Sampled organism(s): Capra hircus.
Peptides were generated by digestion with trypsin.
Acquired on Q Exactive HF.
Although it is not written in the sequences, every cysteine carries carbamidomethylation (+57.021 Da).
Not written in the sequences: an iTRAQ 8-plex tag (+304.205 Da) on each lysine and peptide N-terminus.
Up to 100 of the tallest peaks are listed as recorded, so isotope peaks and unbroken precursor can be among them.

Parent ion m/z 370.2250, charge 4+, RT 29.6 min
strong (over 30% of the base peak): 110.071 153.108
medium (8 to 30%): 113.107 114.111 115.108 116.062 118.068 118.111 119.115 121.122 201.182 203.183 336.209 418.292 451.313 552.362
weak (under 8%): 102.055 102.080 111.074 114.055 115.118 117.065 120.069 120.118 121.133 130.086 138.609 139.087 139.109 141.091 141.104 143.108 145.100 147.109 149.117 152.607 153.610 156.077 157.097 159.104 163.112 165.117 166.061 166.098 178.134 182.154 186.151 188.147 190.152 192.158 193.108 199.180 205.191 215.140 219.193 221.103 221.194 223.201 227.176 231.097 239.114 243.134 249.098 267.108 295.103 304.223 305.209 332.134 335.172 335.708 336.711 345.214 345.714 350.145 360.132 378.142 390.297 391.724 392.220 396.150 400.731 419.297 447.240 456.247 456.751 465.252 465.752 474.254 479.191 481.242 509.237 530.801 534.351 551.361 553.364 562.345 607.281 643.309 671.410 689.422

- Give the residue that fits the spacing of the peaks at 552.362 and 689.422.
  Observed difference: 137.060. Matching residue: histidine (H). Residue mass: 137.059.

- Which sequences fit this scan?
  LLEEHTK (highly likely, 95%)

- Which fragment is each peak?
  102.055	imm. E
110.071	imm. H
111.074	imm. H M+1
113.107	reporter
114.111	reporter
115.108	reporter
115.118	reporter
118.111	reporter
119.115	reporter
120.118	reporter
121.122	reporter
305.209	tag ion
336.209	y3-H2O++
336.711	y3-H2O++ M+1
345.214	y3++
345.714	y3++ M+1
390.297	a1
396.150	int. EEH
400.731	y4-H2O++
418.292	b1
419.297	b1 M+1
451.313	y1
465.252	y5-H2O++
465.752	y5-H2O++ M+1
474.254	y5++
530.801	y6++
534.351	y2-H2O
552.362	y2
553.364	y2 M+1
671.410	y3-H2O
689.422	y3

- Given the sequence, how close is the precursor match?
  The computed m/z is 370.2263; the error is therefore -3.6 ppm.

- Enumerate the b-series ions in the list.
  b1.